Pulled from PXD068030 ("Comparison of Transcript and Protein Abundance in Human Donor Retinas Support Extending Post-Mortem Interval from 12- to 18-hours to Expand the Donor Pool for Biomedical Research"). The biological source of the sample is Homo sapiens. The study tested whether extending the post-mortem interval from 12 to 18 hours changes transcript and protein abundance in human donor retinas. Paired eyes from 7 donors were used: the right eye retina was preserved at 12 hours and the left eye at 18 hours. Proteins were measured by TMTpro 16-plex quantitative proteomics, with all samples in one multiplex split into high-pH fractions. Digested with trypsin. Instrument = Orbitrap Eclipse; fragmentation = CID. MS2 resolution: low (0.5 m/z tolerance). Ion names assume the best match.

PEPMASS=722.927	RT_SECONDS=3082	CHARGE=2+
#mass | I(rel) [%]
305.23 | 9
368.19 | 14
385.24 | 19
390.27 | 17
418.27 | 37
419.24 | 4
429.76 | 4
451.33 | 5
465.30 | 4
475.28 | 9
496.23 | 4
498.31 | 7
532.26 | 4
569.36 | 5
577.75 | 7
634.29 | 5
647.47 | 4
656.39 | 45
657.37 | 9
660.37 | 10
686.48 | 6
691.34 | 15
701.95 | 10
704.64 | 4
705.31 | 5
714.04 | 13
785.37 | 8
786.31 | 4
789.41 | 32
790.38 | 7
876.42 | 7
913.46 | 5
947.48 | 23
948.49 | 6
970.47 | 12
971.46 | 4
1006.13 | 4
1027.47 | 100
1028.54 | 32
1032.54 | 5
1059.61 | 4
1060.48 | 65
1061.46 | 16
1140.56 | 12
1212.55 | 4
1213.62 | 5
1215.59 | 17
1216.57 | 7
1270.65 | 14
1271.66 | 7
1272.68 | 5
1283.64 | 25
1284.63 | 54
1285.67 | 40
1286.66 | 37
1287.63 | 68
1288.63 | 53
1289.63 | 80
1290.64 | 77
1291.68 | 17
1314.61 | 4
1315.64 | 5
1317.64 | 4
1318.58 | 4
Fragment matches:
  1027.47 y(10)
  1060.48 b(8)
  656.39 y(6)
  418.27 b(1)
  1028.54 y(10) 13C
  789.41 b(5)
  947.48 b(7)
  385.24 y(3)
  390.27 a(1)
  1061.46 b(8) 13C
  368.19 y(3)-17
  1270.65 b(10)
  714.04 precursor-18(2+)
  970.47 y(9)
  1140.56 b(9)-17
  660.37 b(4)
  475.28 b(2)
  657.37 y(6) 13C
  785.37 y(7)
  1271.66 b(10) 13C
  498.31 y(4)
  876.42 b(6)
  790.38 b(5) 13C
  948.49 b(7) 13C
  913.46 y(8)
  569.36 y(5)
  1032.54 a(8)
  971.46 y(9) 13C
  532.26 b(3)
  786.31 y(7) 13C
  419.24 b(1) 13C
Sequence: [TMTpro]-IGGQESALPLR - almost certain, 99%
Modifications: a TMTpro tag on the N-terminus; Calculated mass: 1443.8370 Da; Source protein: 2-oxoglutarate dehydrogenase complex component E1 (OGDH, Q02218); Protein positions: 194-204; Organism: Homo sapiens; Precursor neutral mass: 1443.839 Da; Order not shown by the fragments: P9-L10